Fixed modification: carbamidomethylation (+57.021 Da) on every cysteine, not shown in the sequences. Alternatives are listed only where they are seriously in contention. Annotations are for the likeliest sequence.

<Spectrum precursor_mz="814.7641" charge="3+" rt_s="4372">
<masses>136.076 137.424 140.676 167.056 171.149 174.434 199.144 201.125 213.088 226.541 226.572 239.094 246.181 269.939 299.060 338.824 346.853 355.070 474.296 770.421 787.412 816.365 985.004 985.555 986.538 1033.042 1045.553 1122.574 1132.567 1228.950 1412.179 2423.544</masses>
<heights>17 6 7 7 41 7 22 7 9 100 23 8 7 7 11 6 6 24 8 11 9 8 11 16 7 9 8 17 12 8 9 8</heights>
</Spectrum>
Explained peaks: a2 (171.149), b2 (199.144), y19²⁺ (1122.574), imm Y (136.076), b8 (985.555), y10 (1132.567), b17²⁺ (985.004), y4 (474.296), y9 (1045.553), y2 (246.181)
Peptide matches:
1) VVYEQRPIPDISDDEVLVEVK: 0.90
Formula: C109H176N26O37
Theoretical neutral mass: 2441.2690 Da
Mass error: +0.6 ppm
Cleavages seen: 6 of 20
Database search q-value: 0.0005

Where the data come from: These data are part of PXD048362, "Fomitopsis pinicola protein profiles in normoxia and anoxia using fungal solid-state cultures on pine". Species of origin: Fomitopsis pinicola. The digesting enzyme was trypsin. Instrument for these spectra: Orbitrap Exploris 480.